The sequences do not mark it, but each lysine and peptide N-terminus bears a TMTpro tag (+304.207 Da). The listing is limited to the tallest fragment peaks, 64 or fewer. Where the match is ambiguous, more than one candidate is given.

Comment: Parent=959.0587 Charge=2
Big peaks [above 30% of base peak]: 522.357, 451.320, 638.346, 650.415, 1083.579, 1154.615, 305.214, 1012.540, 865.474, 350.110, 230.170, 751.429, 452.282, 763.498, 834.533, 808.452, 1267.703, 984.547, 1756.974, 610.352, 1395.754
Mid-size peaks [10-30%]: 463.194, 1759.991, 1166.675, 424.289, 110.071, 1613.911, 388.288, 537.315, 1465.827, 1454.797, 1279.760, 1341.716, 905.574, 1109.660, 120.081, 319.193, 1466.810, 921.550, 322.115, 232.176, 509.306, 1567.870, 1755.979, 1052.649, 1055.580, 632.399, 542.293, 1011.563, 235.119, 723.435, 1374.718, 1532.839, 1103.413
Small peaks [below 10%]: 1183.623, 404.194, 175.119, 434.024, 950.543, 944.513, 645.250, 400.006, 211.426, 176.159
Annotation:
120.081	F immonium
305.214	whole tag
424.289	a1
451.320	y1
452.282	b1
509.306	b2
522.357	y2
610.352	a3
632.399	y3-H2O
638.346	b3
650.415	y3
723.435	a4
751.429	b4
763.498	y4
808.452	b5
834.533	y5
865.474	b6
905.574	y6
950.543	precursor-NH3^2
984.547	a7
1012.540	b7
1052.649	y7
1055.580	a8
1083.579	b8
1109.660	y8
1154.615	b9
1166.675	y9
1267.703	b10
1279.760	y10
1395.754	b11
1465.827	y12
1466.810	b12
Rank 1: FGELGGFAAIQAK (99%)
Molecular formula: C77[13C]14H143N17[15N]4O23
Calculated mass: 1916.1017 Da
Error: +0.6 ppm
Bonds covered: 12 of 12
From protein: Ubiquitin carboxyl-terminal hydrolase 24 (Usp24, B1AY13)
Protein positions: 285-297
Observed mass: 1916.103 Da

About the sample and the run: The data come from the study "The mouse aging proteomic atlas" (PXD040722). Sample origin: Mus musculus. Proteomic atlas of aging across eight mouse tissues (aorta, brain, heart, kidney, liver, lung, gastrocnemius muscle, abdominal skin) from male mice aged 6, 15, 24 and 30 months, with 4 biological replicates per age. Whole-tissue lysates and, for five tissues, a low-soluble protein-enriched fraction were analysed with TMT16plex labelling, so each multiplexed run combines all ages. Sample conditions: strain: C57BL/6J; genotype: wild type; mixed in run: ages 6, 15, 24 and 30 months. Proteolysis: trypsin. The spectra were recorded on Orbitrap Fusion Lumos.